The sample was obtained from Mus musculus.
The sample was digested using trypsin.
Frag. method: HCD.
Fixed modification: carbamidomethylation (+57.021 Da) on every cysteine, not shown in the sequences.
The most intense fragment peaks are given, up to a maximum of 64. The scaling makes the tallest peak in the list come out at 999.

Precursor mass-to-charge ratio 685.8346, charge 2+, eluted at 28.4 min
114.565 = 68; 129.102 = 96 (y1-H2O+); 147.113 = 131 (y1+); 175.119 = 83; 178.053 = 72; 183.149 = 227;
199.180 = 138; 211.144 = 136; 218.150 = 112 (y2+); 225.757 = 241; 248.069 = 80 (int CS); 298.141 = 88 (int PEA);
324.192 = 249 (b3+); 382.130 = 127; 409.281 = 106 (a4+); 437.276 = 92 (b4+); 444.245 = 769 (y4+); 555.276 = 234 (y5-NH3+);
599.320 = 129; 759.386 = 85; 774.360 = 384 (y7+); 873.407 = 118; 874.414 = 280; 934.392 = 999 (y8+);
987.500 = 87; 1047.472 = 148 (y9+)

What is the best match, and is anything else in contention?
(-17.03)-QVLICSDQPEAK, 0.99

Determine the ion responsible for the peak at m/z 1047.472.
At m/z 1047.472: y9+, corresponding to the last 9 residues (ICSDQPEAK), charge 1+.